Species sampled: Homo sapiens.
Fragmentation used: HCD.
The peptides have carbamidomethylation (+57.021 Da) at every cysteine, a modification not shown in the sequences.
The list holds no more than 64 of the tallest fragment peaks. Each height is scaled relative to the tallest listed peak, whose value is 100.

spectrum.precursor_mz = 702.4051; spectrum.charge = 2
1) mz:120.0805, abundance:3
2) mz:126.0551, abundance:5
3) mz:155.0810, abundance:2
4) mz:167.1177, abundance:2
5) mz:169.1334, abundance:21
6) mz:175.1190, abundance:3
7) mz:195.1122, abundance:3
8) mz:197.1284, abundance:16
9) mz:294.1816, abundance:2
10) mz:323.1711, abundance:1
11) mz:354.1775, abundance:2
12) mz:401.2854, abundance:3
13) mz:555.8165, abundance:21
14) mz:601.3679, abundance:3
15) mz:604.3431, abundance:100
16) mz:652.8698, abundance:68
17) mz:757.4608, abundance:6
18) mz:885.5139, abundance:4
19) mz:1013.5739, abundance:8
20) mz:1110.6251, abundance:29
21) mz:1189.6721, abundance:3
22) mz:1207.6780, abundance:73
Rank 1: VPPPGAQGVAELLR (confidence 99%)
Chemical formula: C63H106N18O18; Error: +1.7 ppm; Matched intensity: 98%; Bond coverage: 9 of 13; Source protein: Malonyl-CoA-acyl carrier protein transacylase, mitochondrial (MCAT, Q8IVS2); Taxon: Homo sapiens; Measured neutral mass: 1402.796 Da
Ion assignments: y12++ 604.3431; y12 1207.6780; y13++ 652.8698; y11 1110.6251; y11++ 555.8165; a2 169.1334; b2 197.1284; y10 1013.5739; y7 757.4608; y8 885.5139; y5 601.3679; y1 175.1190; internal-PP 195.1122; y12-H2O 1189.6721; y3 401.2854; b3 294.1816; internal-PGAQ 354.1775; internal-PP-CO 167.1177; internal-PG 155.0810; internal-PPGA 323.1711